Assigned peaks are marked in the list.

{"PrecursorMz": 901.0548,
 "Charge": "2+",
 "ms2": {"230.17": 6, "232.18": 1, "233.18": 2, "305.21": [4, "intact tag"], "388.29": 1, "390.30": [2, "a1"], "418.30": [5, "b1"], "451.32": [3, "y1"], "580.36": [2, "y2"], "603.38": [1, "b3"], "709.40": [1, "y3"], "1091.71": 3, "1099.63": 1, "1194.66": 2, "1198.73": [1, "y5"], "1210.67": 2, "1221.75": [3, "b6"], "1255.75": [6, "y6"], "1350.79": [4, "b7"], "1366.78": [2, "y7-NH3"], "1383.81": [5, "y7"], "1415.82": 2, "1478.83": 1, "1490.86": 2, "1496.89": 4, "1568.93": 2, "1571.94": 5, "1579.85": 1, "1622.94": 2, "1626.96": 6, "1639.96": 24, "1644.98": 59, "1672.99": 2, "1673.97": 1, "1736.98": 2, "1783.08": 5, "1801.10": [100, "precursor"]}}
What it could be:
1. [+304.2071]-LQGGK[+304.2071]EEK[+304.2071] | 0.90
Modified residues: a TMTpro tag on the N-terminus, a TMTpro tag on K5 and a TMTpro tag on K8 | Theoretical neutral mass: 1800.0927 Da | Precursor error: +1.3 ppm | Bond coverage: 6 of 7 | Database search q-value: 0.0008 | Species: Python bivittatus | Precursor neutral mass: 1800.095 Da | Stretches of unproven order: G4-K5

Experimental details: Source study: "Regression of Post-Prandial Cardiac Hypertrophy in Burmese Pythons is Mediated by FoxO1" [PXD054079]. The material is from Python bivittatus. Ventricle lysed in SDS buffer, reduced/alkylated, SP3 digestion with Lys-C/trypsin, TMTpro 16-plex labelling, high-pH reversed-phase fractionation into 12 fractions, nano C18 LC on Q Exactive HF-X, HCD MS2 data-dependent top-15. Sample details: material: heart ventricle tissue; mixed: pooled feeding timepoints (TMT multiplex). Digest: trypsin. Tandem mass spectra were obtained on Q Exactive HF-X. The peak lists were processed by MaxQuant, which moves fragments of known charge to their 1+ m/z.